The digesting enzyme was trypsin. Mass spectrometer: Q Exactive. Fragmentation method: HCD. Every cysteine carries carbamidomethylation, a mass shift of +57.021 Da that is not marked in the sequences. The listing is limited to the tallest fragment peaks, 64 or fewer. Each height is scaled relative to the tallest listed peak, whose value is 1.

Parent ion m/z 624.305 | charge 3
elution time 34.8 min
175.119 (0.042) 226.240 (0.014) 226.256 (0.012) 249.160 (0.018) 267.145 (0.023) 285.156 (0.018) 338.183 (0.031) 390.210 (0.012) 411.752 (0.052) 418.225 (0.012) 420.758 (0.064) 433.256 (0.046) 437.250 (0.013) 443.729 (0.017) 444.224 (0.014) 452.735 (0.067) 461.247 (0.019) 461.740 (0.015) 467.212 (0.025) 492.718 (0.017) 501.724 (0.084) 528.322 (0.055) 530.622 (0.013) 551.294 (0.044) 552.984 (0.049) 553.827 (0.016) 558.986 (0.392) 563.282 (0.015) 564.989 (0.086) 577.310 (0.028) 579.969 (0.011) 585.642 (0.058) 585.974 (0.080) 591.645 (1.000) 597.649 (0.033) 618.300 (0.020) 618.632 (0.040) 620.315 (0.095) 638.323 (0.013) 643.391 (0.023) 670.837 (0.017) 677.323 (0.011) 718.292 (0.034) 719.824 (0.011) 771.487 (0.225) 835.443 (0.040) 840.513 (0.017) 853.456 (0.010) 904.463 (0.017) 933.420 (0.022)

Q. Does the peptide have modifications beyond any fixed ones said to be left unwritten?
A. Yes. The peptide carries the following: phosphorylation on S7 and phosphorylation on S10.

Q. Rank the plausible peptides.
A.
#1 LYRPLKS[Phospho]SKS[Phospho]NVYR - 98%

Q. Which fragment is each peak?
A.
| m/z | ion |
|---|---|
| 175.119 | y1 |
| 249.160 | a2 |
| 338.183 | y2 |
| 418.225 | y7-H3PO4^2 |
| 420.758 | b7-H3PO4^2 |
| 433.256 | b3 |
| 437.250 | y3 |
| 467.212 | y7^2 |
| 501.724 | y8-H3PO4^2 |
| 528.322 | b9-H3PO4^2 |
| 551.294 | y4 |
| 577.310 | b9^2 |
| 591.645 | parent-H3PO4^3 |
| 618.300 | parent-H2O^3 |
| 618.632 | parent-NH3^3 |
| 620.315 | y5-H3PO4 |
| 643.391 | b5 |
| 670.837 | y11-H3PO4^2 |
| 718.292 | y5 |
| 719.824 | y11^2 |
| 771.487 | b6 |
| 835.443 | y7-H3PO4 |
| 840.513 | b7-H3PO4 |
| 933.420 | y7 |

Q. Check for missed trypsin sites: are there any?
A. The number of missed sites is 2: after K6 and K9.

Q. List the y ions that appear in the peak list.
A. y1, y2, y3, y4, y5, y7 and y11.